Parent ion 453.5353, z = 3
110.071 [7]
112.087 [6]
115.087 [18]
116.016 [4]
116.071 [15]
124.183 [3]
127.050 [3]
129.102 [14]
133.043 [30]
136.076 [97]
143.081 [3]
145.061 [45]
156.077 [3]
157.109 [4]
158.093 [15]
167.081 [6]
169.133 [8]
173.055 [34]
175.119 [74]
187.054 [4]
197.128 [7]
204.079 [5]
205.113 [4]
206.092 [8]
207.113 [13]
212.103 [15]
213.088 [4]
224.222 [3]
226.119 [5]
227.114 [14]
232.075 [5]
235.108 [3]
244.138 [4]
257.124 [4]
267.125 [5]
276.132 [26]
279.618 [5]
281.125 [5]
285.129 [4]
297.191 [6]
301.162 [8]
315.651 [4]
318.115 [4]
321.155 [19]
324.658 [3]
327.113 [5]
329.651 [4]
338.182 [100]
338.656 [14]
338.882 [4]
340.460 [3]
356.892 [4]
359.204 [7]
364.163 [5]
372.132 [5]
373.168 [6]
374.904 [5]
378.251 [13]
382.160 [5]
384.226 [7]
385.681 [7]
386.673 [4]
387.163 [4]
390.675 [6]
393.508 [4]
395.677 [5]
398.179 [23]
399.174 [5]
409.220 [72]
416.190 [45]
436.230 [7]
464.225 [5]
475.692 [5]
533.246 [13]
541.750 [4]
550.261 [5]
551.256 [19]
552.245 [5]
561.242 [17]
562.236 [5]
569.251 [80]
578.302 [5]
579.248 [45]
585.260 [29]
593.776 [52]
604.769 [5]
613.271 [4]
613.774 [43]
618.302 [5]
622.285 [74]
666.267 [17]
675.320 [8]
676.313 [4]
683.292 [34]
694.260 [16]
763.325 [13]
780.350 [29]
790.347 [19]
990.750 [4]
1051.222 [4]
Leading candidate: N(+0.98)GSRYPNC(+57.02)AYR
How sure: almost certain
Formula: C56H83N19O19S | Calculated monoisotopic mass: 1357.5833 Da | Precursor error: +0.5 ppm | Matched intensity: 77% | Protein: Ribonuclease pancreatic (RNASE1, P07998) | Species: Homo sapiens | Order not shown by the fragments: none
Annotated peaks: 112.087 (immonium R-NH3) | 133.043 (immonium C(cam)) | 136.076 (immonium Y) | 145.061 (a2) | 157.109 (y1-H2O) | 158.093 (y1-NH3) | 173.055 (b2) | 175.119 (y1) | 204.079 (int C(+57.02)A-CO) | 205.113 (y3²⁺) | 207.113 (int AY-CO) | 212.103 (int PN) | 232.075 (int C(+57.02)A) | 235.108 (int AY) | 281.125 (b5-H2O²⁺) | 285.129 (y4²⁺) | 301.162 (int GSR) | 321.155 (y2-NH3) | 329.651 (b6-H2O²⁺) | 338.182 (y2) | 338.656 (b6²⁺) | 372.132 (int PNC(+57.02)) | 382.160 (y6-NH3²⁺) | 386.673 (b7-H2O²⁺) | 387.163 (b7-NH3²⁺) | 390.675 (y6²⁺) | 395.677 (b7²⁺) | 398.179 (b4-H2O) | 409.220 (y3) | 416.190 (b4) | 464.225 (int GSRY) | 475.692 (b8²⁺) | 541.750 (y8-NH3²⁺) | 550.261 (y8²⁺) | 551.256 (a5) | 561.242 (b5-H2O) | 569.251 (y4) | 579.248 (b5) | 585.260 (y9-NH3²⁺) | 593.776 (y9²⁺) | 613.774 (y10-NH3²⁺) | 622.285 (y10²⁺) | 666.267 (y5-NH3) | 683.292 (y5) | 763.325 (y6-NH3) | 780.350 (y6) | 790.347 (b7)

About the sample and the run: The sample was prepared from Homo sapiens. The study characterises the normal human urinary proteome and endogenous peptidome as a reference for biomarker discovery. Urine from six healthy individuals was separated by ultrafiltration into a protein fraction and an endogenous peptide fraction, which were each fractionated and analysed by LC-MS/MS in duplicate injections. The experiment used HCD for fragmentation.